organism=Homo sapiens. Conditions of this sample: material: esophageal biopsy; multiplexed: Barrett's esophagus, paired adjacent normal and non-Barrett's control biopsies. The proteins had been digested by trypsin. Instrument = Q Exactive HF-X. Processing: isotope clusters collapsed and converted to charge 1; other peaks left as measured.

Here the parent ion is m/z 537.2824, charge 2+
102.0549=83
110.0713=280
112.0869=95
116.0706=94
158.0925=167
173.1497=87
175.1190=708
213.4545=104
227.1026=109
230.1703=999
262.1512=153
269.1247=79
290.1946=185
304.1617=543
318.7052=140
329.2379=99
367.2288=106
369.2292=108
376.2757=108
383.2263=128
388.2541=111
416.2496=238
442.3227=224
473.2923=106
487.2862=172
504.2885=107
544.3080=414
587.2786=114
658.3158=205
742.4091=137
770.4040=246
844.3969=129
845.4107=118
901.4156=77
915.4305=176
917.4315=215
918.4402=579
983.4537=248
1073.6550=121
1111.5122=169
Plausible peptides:
#1 [TMT6plex]-WAGPEER: 95%
Modifications: a TMT 6/10/11-plex tag on the N-terminus
Calculated monoisotopic mass: 1072.5504 Da
Explained intensity: 51%
Bonds covered: 5 of 6
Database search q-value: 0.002
Observed mass: 1072.550 Da
Order not shown by the fragments: P4-E5
Fragment annotation:
102.0549=83 = Imm-E
110.0713=280 = ?
112.0869=95 = Imm-R-NH3
116.0706=94 = ?
158.0925=167 = y1-NH3
173.1497=87 = ?
175.1190=708 = y1
213.4545=104 = ?
227.1026=109 = ?
230.1703=999 = whole tag
262.1512=153 = ?
269.1247=79 = ?
290.1946=185 = ?
304.1617=543 = y2
318.7052=140 = ?
329.2379=99 = ?
367.2288=106 = ?
369.2292=108 = ?
376.2757=108 = ?
383.2263=128 = ?
388.2541=111 = a1
416.2496=238 = b1
442.3227=224 = ?
473.2923=106 = ?
487.2862=172 = b2
504.2885=107 = ?
544.3080=414 = b3
587.2786=114 = y5
658.3158=205 = y6
742.4091=137 = a5
770.4040=246 = b5
844.3969=129 = ?
845.4107=118 = ?
901.4156=77 = ?
915.4305=176 = ?
917.4315=215 = ?
918.4402=579 = ?
983.4537=248 = ?
1073.6550=121 = ?
1111.5122=169 = ?